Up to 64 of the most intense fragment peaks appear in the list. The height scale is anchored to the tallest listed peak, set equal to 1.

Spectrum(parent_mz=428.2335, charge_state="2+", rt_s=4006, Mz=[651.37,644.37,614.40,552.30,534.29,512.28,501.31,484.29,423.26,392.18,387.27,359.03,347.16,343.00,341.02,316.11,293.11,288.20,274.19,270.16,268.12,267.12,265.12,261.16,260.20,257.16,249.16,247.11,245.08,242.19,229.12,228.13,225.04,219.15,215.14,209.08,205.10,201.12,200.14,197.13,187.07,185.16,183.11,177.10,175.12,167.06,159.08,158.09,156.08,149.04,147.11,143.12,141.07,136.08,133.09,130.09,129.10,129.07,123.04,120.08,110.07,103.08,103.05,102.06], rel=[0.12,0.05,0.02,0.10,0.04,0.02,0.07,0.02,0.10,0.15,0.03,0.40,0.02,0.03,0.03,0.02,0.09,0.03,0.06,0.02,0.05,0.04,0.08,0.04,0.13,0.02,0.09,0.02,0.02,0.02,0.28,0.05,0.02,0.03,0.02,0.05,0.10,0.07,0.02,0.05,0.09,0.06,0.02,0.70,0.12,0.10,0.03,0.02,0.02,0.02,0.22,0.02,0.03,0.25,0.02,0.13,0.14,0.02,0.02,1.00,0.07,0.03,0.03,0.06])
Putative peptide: GFVEYIK
Match probability: 99%
Modifications: none
Precursor mass error: -1.6 ppm
Bond coverage: 5 of 6
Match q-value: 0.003
Cleavage: one end was not made by the enzyme
Stretches of unproven order: G1-F2
Assigned peaks: 120.08 -> immonium F, 177.10 -> a2, 229.12 -> int VE, 136.08 -> immonium Y, 147.11 -> y1, 392.18 -> int VEY, 129.10 -> y1-H2O, 130.09 -> y1-NH3, 260.20 -> y2, 651.37 -> y5, 205.10 -> b2, 423.26 -> y3, 552.30 -> y4, 293.11 -> int EY, 265.12 -> int EY-CO, 201.12 -> int VE-CO, 102.06 -> immonium E, 534.29 -> y4-H2O, 242.19 -> y2-H2O

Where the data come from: Sample species: Arabidopsis thaliana. For digestion, trypsin was used. Spectra were acquired by HCD fragmentation; the instrument was Q Exactive Plus.